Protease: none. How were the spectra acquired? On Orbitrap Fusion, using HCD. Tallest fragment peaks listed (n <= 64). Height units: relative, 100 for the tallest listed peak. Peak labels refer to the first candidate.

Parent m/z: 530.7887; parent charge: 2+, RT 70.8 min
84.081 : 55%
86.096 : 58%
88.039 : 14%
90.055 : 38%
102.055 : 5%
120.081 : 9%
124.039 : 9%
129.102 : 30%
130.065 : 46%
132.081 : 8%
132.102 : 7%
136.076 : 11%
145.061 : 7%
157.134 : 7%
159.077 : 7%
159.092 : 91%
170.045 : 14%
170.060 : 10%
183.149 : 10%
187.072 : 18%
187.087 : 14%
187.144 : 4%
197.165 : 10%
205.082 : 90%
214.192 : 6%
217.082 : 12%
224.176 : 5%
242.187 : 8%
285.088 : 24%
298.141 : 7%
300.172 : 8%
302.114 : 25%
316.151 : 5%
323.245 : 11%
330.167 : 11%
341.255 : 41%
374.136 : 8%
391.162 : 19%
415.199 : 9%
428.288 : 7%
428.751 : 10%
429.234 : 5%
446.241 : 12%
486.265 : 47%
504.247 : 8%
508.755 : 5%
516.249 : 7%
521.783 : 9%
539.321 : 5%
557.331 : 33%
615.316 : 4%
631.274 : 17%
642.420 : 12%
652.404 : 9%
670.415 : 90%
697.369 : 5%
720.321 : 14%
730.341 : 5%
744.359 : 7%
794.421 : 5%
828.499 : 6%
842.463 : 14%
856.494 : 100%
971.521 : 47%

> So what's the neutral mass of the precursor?
1059.563 Da, i.e. (m/z − 1.00728) × 2.

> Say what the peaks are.
ion	m/z
imm(K-NH3)	84.08
imm(L/I)	86.10
imm(D)	88.04
y1	90.06
imm(E)	102.06
imm(W)	159.09
y2-H2O	187.07
y2	205.08
a2	214.19
internal SE	217.08
b2-H2O	224.18
b2	242.19
internal VSE-H2O	298.14
internal LW	300.17
internal WD	302.11
internal VSE	316.15
b3-H2O	323.25
internal SEL	330.17
b3	341.26
y3	391.16
internal LWD	415.20
b4	428.29
b7^2+	428.75
internal LVSE	429.23
b8^2+	486.27
y4	504.25
internal SELW	516.25
parent-H2O^2+	521.78
b5-H2O	539.32
b5	557.33
a6	642.42
b6-H2O	652.40
b6	670.42
y6	720.32
a7	828.50
b7	856.49
b8	971.52

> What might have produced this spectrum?
KLVSELWDA
P(correct): 0.99
Alternative assignments: nothing close

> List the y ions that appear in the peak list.
y1, y2, y3, y4 and y6.